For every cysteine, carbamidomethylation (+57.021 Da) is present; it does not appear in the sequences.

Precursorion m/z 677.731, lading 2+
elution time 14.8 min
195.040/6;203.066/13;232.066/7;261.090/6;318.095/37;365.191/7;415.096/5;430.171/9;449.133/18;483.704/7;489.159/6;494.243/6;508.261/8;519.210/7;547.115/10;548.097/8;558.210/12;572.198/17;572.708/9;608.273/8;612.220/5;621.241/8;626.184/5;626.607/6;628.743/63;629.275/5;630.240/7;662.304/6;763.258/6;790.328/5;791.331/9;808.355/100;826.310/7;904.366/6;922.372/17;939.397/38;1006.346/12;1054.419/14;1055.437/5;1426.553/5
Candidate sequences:
* LHNENAEMDS(+79.97)D (0.99)
PTMs: phosphorylation on S10; Chemical formula: C49H76N15O26PS; Intensity explained: 70%; Bonds covered: 5 of 10; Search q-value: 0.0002; Organism: Homo sapiens; Neutral mass: 1353.447 Da; Termini: one end was not made by the enzyme; Residues whose order the peaks leave open: L1-N3, E4-N5, A6-E7, S10-D11
Explained peaks:
547.115  y4
365.191  b3
608.273  b5
808.355  b7
939.397  b8
1054.419  b9
203.066  y2-H3PO4
318.095  y3-H3PO4
449.133  y4-H3PO4
763.258  y7-H3PO4
1006.346  y9-H3PO4
572.198  y10-H3PO4++
791.331  b7-NH3
922.372  b8-NH3
628.743  precursor-H3PO4++
261.090  EM internal

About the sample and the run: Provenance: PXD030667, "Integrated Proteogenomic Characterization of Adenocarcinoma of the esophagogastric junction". Species of origin: Homo sapiens. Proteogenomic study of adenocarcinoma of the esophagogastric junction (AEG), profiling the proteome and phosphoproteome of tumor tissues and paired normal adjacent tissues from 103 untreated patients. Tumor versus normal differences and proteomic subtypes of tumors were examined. Proteins were cut into peptides with trypsin. What were the spectra measured on? autoflex.